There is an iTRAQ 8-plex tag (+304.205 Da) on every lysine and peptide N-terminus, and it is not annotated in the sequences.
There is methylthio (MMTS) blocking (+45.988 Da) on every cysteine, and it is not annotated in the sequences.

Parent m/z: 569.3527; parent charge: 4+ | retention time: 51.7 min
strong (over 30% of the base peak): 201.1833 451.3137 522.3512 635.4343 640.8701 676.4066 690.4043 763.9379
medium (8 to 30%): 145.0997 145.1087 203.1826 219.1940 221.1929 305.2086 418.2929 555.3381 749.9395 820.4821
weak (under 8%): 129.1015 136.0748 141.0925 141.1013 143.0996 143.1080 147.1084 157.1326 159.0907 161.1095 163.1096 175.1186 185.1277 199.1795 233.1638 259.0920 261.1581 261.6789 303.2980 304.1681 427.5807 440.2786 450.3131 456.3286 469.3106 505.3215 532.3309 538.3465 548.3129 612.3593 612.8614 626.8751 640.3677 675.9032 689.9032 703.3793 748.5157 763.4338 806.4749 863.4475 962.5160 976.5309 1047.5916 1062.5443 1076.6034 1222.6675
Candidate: ISKGDGGGVFILAK (confidence 99%)
Molecular formula: C83[13C]21H176N25[15N]3O27
Calculated monoisotopic mass: 2273.3875 Da
Intensity explained: 61%
Measured neutral mass: 2273.382 Da
Peaks accounted for:
157.1326 int LA-CO
185.1277 int LA
233.1638 int FI-CO
261.1581 int FI
261.6789 y2++
305.2086 whole tag
418.2929 b1+
451.3137 y1+
469.3106 b3++
505.3215 b2+
522.3512 y2+
555.3381 b5++
612.3593 b7++
612.8614 b7++ 13C
635.4343 y3+
640.8701 b8++
690.4043 b9++
748.5157 y4+
763.9379 b10++
820.4821 b11++

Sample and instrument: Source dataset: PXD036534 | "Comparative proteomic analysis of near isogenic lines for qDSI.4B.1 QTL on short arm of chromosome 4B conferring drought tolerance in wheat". Sample species: Triticum aestivum. Recorded for this sample: strain: near-isogenic line pair qDSI.4B.1-8; material: flag leaf; time: 7 days after anthesis; fraction: 8. The protease used was trypsin. Analysis was carried out on Q Exactive HF.